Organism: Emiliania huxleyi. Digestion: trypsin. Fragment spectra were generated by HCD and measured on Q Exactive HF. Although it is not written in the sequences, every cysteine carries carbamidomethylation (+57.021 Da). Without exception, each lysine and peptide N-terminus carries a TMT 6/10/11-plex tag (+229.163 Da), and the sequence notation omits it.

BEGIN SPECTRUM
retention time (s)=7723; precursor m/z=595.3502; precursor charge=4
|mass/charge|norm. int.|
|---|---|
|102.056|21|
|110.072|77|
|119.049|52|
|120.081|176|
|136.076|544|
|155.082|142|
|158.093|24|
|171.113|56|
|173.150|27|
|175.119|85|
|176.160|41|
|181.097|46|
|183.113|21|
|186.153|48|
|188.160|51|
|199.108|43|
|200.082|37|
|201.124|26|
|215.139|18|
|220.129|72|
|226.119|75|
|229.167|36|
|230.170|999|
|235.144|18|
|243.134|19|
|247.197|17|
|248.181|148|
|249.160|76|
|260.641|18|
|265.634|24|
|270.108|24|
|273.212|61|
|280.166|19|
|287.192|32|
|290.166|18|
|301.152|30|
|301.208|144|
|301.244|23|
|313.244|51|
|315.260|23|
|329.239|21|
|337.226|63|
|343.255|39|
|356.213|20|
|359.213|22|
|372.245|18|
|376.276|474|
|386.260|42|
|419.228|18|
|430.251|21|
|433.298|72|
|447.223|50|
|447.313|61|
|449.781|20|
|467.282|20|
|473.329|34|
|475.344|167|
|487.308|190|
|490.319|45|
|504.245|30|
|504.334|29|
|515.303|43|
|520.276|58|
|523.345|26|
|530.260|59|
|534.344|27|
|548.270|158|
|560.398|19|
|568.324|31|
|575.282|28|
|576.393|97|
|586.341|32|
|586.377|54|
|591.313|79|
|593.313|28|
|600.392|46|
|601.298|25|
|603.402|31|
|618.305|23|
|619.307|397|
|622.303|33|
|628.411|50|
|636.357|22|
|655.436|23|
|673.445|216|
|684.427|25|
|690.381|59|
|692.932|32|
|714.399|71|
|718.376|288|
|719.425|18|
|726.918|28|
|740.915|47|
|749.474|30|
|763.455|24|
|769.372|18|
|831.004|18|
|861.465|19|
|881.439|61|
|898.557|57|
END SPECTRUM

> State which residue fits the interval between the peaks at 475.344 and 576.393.
The peaks are 101.049 apart, matching threonine (T) with residue mass 101.048.

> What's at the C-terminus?
K, that is, lysine.

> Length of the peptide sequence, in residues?
The peptide has 16 residues.

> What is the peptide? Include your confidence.
GCTAVYLEKPGAPTVK, 99%

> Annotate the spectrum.
102.056	imm. E
136.076	imm. Y
155.082	int PG
171.113	int AV
181.097	int PT-H2O
183.113	int TV-H2O
199.108	int PT
201.124	int TV
215.139	int LE-CO
226.119	int PGA
230.170	intact tag
243.134	int LE
287.192	b1
337.226	y4++
376.276	y1
419.228	a2
447.223	b2
449.781	y7++
475.344	y2
487.308	int EK
520.276	a3
530.260	b3-H2O
548.270	b3
576.393	y3
591.313	a4
600.392	int LEK
601.298	b4-H2O
619.307	b4
628.411	y8++
655.436	y4-H2O
673.445	y4
690.381	a5
692.932	y9++
718.376	b5
740.915	b9++
749.474	y10++
763.455	int YLEK
831.004	y11++
881.439	b6
898.557	y7

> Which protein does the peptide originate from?
Gfo/Idh/MocA-like oxidoreductase N-terminal domain-containing protein (EHUX00137_LOCUS18983, A0A7S3SDQ7), residues 163 to 178; number of other genes with the same peptide: 2.